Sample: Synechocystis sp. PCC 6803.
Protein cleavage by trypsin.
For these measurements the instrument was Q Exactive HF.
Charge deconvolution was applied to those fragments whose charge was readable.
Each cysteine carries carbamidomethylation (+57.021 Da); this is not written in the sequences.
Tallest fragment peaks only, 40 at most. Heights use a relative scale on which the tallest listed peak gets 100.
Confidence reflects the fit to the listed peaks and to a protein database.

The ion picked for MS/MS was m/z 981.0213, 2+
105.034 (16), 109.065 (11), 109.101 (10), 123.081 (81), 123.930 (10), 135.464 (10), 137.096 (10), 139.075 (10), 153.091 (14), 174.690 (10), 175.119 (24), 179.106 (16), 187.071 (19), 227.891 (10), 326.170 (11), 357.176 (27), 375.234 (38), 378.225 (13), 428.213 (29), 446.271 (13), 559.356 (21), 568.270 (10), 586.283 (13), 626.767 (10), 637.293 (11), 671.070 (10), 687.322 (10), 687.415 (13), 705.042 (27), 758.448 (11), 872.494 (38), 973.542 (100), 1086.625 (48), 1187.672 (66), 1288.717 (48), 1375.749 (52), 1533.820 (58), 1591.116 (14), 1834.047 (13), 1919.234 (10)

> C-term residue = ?
The residue is arginine (R).

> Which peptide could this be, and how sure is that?
1) DALGAGTSTTLTNAQLASLR	0.99

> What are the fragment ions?
y1 = 175.119, y3 = 375.234, y4 = 446.271, y5 = 559.356, y6 = 687.415, y7 = 758.448, y8 = 872.494, y9 = 973.542, y10 = 1086.625, y11 = 1187.672, y12 = 1288.717, y13 = 1375.749, y15 = 1533.820, b2 = 187.071, b4 = 357.176, b5 = 428.213, b7 = 586.283, b7-H2O = 568.270

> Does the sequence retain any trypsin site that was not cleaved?
Missed sites: 0.